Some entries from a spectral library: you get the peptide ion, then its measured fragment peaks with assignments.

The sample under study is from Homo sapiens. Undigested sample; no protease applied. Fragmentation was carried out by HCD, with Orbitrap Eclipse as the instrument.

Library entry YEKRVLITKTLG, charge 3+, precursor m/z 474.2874
120.080:172 129.101:425 136.052:50 136.075:1000(immonium Y) 155.117:26
169.132:31 175.119:25 178.052:42 179.048:61 181.550:66
181.584:25 185.129:40 187.110:38 187.143:201 189.123:102(y2)
197.128:55 201.126:41(y4-NH3^2) 202.085:53 207.111:86 210.024:44
212.141:54 213.084:48 215.139:137 230.108:62 230.150:109
233.278:30 235.111:38 241.081:33 246.148:27 261.146:38
265.119:237(a2) 289.160:50(b4^2) 290.697:30 293.112:65(b2) 331.206:39
346.689:49 355.197:142 381.235:152 381.731:53 390.910:45
395.241:51(b6^2) 406.724:43 412.265:42 414.227:41 437.783:80
439.950:145 442.202:67 443.275:47 444.281:54(internal ITKT) 449.292:36
461.249:93 462.280:86 466.745:39 469.733:61 497.364:62
513.355:43 517.330:45 519.303:54(y5) 520.313:47 535.335:85
538.289:51 549.314:39(a4) 564.879:136(y10^2) 565.374:65 566.338:109(b9^2)
577.316:69(b4) 599.355:59 607.857:96(b10-H2O^2) 616.873:96(b10^2) 629.395:149(y11^2)
711.478:57 755.394:46 761.490:42 772.396:52 789.464:67(b6)
839.562:59 840.566:64 902.537:79(b7) 968.632:81 969.621:38
985.594:45(b8-H2O) 986.575:42(b8-NH3) 1003.607:45(b8)
Reliability: 99%